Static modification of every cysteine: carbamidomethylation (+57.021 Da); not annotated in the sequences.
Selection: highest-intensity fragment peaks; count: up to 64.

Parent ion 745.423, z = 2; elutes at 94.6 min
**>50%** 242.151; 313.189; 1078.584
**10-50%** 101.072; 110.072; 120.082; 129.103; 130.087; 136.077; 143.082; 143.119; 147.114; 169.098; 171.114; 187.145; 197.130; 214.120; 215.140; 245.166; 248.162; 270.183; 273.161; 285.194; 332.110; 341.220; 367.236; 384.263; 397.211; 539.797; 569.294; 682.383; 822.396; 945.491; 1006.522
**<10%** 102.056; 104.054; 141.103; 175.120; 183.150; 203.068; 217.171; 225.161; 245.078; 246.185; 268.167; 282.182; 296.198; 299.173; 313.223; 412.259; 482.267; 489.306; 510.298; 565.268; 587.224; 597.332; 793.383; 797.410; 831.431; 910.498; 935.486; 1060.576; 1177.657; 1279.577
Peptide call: VAAAVPAIDLSYATK [0.99]
Mods: none; Theoretical neutral mass: 1488.8188 Da; Matched intensity: 66%; Backbone bonds with an ion: 11 of 14; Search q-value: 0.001; Protein: RNA-binding protein (CAALFM_C304590WA, A0A1D8PK11); Residues: 61-75; Neutral mass: 1488.831 Da; Cleavage: one end was not made by the enzyme; Order not shown by the fragments: V1-A2, P6-A7, Y12-A13
Matched peaks:
129.10 → y1-H2O
130.09 → y1-NH3
136.08 → Imm-Y
141.10 → internal PA-CO
143.08 → internal AA
143.12 → a2
147.11 → y1
169.10 → internal PA
171.11 → b2
197.13 → internal VP
214.12 → internal AAA
242.15 → b3
248.16 → y2
268.17 → internal AVP
282.18 → internal PAI
285.19 → a4
313.19 → b4
384.26 → a5
397.21 → internal PAID
412.26 → b5
482.27 → y4
510.30 → internal PAIDL
539.80 → y10 2+
569.29 → y5
597.33 → internal PAIDLS
682.38 → y6
797.41 → y7
910.50 → y8
1060.58 → y10-H2O
1078.58 → y10
1177.66 → y11

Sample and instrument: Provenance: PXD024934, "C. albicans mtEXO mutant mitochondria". The sample originates from Candida albicans. Experimental condition: material: isolated mitochondria; extract: FASP trypsin digest. Proteins were subjected to digestion with trypsin. Recorded with HCD fragmentation (instrument: LTQ Orbitrap Elite).